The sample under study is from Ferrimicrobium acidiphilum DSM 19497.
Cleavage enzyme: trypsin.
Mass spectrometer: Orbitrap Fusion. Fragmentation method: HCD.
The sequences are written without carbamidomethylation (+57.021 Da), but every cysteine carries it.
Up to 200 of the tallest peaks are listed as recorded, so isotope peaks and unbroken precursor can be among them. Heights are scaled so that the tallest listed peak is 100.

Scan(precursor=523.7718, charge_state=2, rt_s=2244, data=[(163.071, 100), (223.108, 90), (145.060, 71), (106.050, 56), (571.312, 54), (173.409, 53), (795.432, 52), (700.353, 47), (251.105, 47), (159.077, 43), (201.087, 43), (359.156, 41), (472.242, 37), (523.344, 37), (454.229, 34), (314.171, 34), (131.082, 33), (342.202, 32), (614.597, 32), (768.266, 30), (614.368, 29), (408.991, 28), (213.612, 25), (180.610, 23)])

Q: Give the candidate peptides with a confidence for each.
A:
1) SAAELVEALGS (confidence 99%)

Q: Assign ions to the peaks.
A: 163.071 y2; 145.060 y2-H2O; 106.050 y1; 571.312 b6; 700.353 b7; 159.077 b2; 201.087 int(AE); 359.156 b4; 472.242 b5; 454.229 b5-H2O; 314.171 int(AEL); 131.082 a2; 342.202 int(ELV)

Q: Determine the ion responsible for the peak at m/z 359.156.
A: Peak m/z 359.156 -> b4: the first 4 residues (SAAE), charge 1+.